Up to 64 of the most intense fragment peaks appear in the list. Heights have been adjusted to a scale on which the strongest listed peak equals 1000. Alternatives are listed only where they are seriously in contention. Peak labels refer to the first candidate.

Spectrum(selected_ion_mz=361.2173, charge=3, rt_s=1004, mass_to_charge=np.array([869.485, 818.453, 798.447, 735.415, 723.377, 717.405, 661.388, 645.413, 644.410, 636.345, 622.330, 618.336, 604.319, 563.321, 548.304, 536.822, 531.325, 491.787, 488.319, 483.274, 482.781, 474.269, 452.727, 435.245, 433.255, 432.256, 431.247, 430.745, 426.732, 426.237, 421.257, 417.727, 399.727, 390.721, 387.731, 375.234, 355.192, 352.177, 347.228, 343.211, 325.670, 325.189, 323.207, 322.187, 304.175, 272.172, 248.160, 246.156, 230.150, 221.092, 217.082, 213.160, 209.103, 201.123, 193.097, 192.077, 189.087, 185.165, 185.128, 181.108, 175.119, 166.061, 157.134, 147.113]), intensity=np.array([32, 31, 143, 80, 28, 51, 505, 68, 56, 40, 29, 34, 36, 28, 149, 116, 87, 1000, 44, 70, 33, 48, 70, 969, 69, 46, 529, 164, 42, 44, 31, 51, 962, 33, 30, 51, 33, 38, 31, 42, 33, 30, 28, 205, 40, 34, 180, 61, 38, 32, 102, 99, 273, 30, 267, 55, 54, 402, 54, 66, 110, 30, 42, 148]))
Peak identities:
y9++: 491.787
y8++: 435.245
y7++: 399.727
y6: 661.388
a2: 185.165
int AH: 209.103
int LAH: 322.187
y2: 248.160
y5: 548.304
y1: 147.113
y7: 798.447
b2: 213.160
b7: 735.415
y9-NH3++: 483.274
int AH-CO: 181.108
int LA: 185.128
b7-H2O: 717.405
y8-H2O++: 426.237
y8-NH3++: 426.732
int LA-CO: 157.134
y2-H2O: 230.150
y9-H2O++: 482.781
y7-H2O++: 390.721
y8: 869.485
y3: 347.228
b4: 421.257
int VT: 201.123
Top candidate: VLAHLNSVTK - 99%
Elemental formula: C48H84N14O14
Calculated mass: 1080.6291 Da
Precursor error: +0.9 ppm
Bonds covered: 8 of 9
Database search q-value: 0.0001
Observed mass: 1080.630 Da

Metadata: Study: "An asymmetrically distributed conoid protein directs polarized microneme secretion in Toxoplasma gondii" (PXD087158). Material from Toxoplasma gondii ME49 was analysed. Sample details: extract: streptavidin enrichment of biotinylated proteins, in-gel tryptic digest. Protease used: trypsin.